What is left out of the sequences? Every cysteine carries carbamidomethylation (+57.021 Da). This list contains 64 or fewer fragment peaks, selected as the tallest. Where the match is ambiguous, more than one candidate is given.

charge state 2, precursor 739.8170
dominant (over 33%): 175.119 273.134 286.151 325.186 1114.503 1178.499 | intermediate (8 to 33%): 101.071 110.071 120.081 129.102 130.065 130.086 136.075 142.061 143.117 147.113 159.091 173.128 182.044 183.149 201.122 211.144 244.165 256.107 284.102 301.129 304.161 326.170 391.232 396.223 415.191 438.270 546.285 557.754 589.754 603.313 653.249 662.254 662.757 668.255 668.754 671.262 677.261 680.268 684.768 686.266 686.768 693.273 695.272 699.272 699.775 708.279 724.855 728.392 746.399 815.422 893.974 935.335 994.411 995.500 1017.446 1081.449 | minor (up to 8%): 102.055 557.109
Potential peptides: {"NWPSDEM[+15.9949]PDFPK": "secure, 99%"}
Mods: oxidation on M7 | Formula: C66H91N15O22S | Monoisotopic mass: 1477.6184 Da | Bond coverage: 7 of 11 | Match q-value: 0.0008 | Order not fixed by the main ion series: N1-W2, D5-M7, P8-D9
Ion assignments:
102.055 → immonium E
120.081 → immonium F
129.102 → y1-H2O
130.086 → y1-NH3
147.113 → y1
159.091 → immonium W
244.165 → y2
273.134 → a2
284.102 → b2-NH3
301.129 → b2
391.232 → y3
557.754 → y10-CH4SO++
589.754 → y10++
603.313 → y5
994.411 → y8
1017.446 → y9-CH4SO
1081.449 → y9
1114.503 → y10-CH4SO
1178.499 → y10

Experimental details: The sample was obtained from Homo sapiens. Experimental condition: material: right atrium biopsy; clinical group: mitral valve regurgitation; fraction: 8. The protein sample was treated with trypsin for digestion. Fragment spectra were generated by HCD and measured on Q Exactive.